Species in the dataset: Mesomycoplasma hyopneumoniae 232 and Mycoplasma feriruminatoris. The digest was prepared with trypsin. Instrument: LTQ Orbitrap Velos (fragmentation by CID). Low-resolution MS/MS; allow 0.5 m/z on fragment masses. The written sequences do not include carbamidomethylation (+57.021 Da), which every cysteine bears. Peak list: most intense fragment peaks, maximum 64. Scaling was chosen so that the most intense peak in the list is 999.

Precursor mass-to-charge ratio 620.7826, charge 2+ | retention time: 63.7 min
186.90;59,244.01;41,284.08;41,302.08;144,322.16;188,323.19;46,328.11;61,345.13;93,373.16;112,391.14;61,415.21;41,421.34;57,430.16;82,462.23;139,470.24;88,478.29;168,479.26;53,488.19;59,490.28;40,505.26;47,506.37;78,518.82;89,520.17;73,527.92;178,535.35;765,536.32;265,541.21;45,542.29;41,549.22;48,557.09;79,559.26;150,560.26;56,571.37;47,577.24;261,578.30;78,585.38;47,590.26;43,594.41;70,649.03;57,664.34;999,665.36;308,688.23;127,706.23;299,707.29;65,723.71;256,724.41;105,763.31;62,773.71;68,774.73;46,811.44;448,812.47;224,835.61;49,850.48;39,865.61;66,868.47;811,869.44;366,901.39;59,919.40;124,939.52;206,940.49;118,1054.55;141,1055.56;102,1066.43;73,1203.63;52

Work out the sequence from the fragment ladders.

For the precursor at m/z 620.7826 in charge state 2+, the neutral mass is 1239.551 Da.

y series (read from the C-terminus; start 19.018, water plus a proton):
y2 322.16: +303.14 = possibly F + R, or M(+15.99) + R
y3 421.34: +99.18 = V
y4 478.29: +56.95 = G
y5 535.35: +57.06 = G
y6 664.34: +128.99 = E
y7 811.44: +147.10 = F
y8 868.47: +57.03 = G
y9 939.52: +71.05 = A
y10 1054.55: +115.03 = D
From the last y ion up to MH+: 186.01 = possibly W, or A + D, or E + G, or S + V

b ladder, read from the N-terminal end, beginning with a proton (1.007):
b? 302.08: +301.07 = possibly D + W
b? 373.16: +71.08 = A
b? 430.16: +57.00 = G
b? 577.24: +147.08 = F
b? 706.23: +128.99 = E
b? 763.31: +57.08 = G
b? 919.40: +156.09 = possibly R, or G + V
b? 1066.43: +147.03 = F
From the last b ion to the whole peptide (MH+, less water): 156.12 = R

Combined: <186.01>DAGFEGGVFR. These steps give only the mass of each gap.

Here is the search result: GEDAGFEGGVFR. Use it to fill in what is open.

GE accounts for the 186.01 gap (calc. 186.064).
The whole peptide comes to 1239.552 Da, against 1239.551 measured.

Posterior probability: 99%
Assignments:
284.08 b3-H2O
302.08 b3
322.16 y2
345.13 a4
373.16 b4
421.34 y3
430.16 b5
470.24 y9(2+)
478.29 y4
479.26 y4 iso1
518.82 y10-H2O(2+)
527.92 y10(2+)
535.35 y5
536.32 y5 iso1
549.22 a6
559.26 b6-H2O
577.24 b6
578.30 b6 iso1
664.34 y6
665.36 y6 iso1
688.23 b7-H2O
706.23 b7
707.29 b7 iso1
763.31 b8
811.44 y7
812.47 y7 iso1
850.48 y8-H2O
868.47 y8
869.44 y8 iso1
901.39 b10-H2O
919.40 b10
939.52 y9
940.49 y9 iso1
1054.55 y10
1055.56 y10 iso1
1066.43 b11